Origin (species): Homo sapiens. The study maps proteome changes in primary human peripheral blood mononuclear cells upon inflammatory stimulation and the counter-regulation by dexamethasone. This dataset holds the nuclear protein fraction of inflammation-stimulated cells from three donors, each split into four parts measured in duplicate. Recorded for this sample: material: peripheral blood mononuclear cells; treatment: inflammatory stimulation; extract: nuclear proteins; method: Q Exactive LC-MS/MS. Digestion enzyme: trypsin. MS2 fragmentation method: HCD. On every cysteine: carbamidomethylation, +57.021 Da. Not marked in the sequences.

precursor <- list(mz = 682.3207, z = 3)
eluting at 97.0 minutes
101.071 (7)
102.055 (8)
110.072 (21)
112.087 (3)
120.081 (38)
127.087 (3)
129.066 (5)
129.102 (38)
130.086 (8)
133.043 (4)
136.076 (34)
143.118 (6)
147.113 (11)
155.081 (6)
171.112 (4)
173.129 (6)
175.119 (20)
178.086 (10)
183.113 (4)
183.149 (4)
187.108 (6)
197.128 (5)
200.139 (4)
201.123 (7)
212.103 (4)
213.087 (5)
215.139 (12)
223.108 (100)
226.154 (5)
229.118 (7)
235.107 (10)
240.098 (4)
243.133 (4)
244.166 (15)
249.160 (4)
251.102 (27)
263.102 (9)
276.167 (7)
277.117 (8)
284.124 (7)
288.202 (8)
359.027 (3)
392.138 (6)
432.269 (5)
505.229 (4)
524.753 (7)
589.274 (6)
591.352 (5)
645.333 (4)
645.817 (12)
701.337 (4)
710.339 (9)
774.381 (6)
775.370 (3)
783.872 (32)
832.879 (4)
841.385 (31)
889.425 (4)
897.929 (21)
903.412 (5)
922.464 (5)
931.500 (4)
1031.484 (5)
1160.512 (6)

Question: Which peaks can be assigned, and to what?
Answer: 101.071 immonium Q, 102.055 immonium E, 112.087 immonium R-NH3, 120.081 immonium F, 136.076 immonium Y, 175.119 y1, 201.123 internal-ID-CO, 215.139 internal-EI-CO, 223.108 a2, 229.118 internal-ID, 235.107 internal-DF-CO, 243.133 internal-EI, 251.102 b2, 263.102 internal-DF, 276.167 y2, 277.117 internal-FE, 432.269 y3, 505.229 internal-IDFE, 524.753 y8++, 589.274 y9++, 645.333 y5-NH3, 645.817 y10++, 701.337 y11-H2O++, 710.339 y11++, 783.872 y12++, 832.879 y13-NH3++, 841.385 y13++, 897.929 y14++, 903.412 y7-NH3, 1160.512 y9-NH3

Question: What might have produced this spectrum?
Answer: SYIDFEIEQEETERTR
Probability: 0.99

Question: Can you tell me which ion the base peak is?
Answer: The peak at m/z 223.108 belongs to a2, i.e. the first 2 residues (SY), charge 1+, minus CO.

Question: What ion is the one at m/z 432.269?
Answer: You are looking at y3 at m/z 432.269, which corresponds to the last 3 residues (RTR), charge 1+.

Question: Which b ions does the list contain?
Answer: b2.